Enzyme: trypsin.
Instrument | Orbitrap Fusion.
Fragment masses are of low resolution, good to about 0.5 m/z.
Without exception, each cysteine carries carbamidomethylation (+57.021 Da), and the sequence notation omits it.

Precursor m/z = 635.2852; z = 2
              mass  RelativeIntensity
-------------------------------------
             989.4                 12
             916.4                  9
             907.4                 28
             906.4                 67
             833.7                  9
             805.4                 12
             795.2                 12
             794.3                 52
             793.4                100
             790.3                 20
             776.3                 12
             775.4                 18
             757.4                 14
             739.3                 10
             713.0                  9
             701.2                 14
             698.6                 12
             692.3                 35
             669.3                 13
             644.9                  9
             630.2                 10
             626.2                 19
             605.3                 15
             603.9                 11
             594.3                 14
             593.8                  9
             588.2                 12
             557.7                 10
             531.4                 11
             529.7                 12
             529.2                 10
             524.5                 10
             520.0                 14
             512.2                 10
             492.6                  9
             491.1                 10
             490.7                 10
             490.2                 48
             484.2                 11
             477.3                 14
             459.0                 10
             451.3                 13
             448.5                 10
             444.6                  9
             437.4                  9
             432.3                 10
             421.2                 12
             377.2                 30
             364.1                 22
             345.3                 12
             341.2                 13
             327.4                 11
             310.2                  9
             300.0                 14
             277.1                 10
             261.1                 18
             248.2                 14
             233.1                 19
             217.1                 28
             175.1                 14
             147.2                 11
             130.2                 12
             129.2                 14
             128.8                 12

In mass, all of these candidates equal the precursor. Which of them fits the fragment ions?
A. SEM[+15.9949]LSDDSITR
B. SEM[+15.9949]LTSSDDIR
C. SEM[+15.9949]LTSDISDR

Candidate C: SEM[+15.9949]LTSDISDR.

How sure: 0.99
Marked peaks:
793.4 y7
906.4 y8
794.3 y7 isotope
490.2 y4
692.3 y6
377.2 y3
907.4 y8 isotope
217.1 b2
364.1 b3
626.2 prec-H2O++
775.4 y7-H2O
605.3 y5
175.1 y1
588.2 y5-NH3